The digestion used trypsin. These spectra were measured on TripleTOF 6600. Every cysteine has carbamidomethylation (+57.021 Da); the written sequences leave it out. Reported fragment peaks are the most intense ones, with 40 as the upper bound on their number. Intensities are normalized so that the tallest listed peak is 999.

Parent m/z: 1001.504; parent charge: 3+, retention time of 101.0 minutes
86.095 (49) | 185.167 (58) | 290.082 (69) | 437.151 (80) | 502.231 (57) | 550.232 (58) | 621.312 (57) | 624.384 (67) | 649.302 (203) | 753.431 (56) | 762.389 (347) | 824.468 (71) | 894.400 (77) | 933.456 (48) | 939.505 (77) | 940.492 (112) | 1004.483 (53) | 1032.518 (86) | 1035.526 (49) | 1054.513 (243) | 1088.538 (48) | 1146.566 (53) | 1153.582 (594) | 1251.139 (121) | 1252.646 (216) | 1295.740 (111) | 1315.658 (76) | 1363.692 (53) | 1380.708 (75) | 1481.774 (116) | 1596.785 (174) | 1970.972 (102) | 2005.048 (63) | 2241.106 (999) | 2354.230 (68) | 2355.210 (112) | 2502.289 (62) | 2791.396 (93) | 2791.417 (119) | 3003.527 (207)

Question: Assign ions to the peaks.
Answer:
immonium L/I	86.095
a2	185.167
int CE	290.082
int CEF	437.151
b4	502.231
int CEFI	550.232
y6	624.384
b5	649.302
y7	753.431
b6	762.389
y8	824.468
b8	933.456
y9	939.505
b9	1032.518
y19++	1035.526
y10	1054.513
b10	1146.566
y11	1153.582
y23++	1251.139
y12	1252.646
y24++	1315.658
y13-NH3	1363.692
y13	1380.708
y14	1481.774
y15	1596.785
y18	1970.972
y21	2241.106
y22	2354.230

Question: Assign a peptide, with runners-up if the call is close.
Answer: LVCEFIGNVNIFDTQVVDDAEGHAVLK, probability 0.99